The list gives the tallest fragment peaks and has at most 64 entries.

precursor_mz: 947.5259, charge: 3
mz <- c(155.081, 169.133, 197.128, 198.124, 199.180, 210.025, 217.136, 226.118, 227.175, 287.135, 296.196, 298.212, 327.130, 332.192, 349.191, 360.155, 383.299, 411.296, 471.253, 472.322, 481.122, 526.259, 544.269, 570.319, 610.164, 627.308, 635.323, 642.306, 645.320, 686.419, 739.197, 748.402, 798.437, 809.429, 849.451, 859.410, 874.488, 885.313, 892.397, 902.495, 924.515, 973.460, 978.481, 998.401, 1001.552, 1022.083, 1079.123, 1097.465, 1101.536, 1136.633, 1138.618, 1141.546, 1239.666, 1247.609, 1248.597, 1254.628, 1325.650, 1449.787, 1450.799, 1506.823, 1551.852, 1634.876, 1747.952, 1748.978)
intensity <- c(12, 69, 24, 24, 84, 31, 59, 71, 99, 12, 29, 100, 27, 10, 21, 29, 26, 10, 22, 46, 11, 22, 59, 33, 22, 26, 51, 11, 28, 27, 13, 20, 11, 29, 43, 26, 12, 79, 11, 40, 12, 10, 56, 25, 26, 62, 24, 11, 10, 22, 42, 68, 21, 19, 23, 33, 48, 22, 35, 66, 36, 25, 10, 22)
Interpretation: DIKNVDLPVVLQGPITHVTDVDAILR
Match probability: 0.90
Calculated mass: 2839.5807 Da
Bond coverage: 13 of 25
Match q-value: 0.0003
Protein: Leucine-rich repeat-containing protein DDB_G0290503 isoform X1 (LOC106569441, A0ABM3CUI0)
Protein positions: 40-65
Taxon: Salmo salar
Precursor neutral mass: 2839.556 Da
Order not fixed by the main ion series: D1-N4, D6-L7, P8-V10, P14-I15, T19-D20, V21-D22, A23-R26
Matched peaks:
m/z 296.196: internal PVV
m/z 298.212: internal AIL
m/z 471.253: b4+
m/z 472.322: y4+
m/z 570.319: b5+
m/z 686.419: y6+
m/z 798.437: b7+
m/z 809.429: y15-NH3++
m/z 874.488: y16++
m/z 902.495: y8+
m/z 1001.552: y9+
m/z 1022.083: y19++
m/z 1138.618: y10+
m/z 1239.666: y11+
m/z 1449.787: y13+
m/z 1450.799: y13+ isotope
m/z 1506.823: y14+
m/z 1634.876: y15+
m/z 1747.952: y16+

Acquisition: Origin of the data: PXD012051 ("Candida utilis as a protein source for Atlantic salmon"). In terms of species, the sample is from Salmo salar. Sample conditions: material: blood plasma. Digested with trypsin. The mass spectrometer used for acquisition was Q Exactive.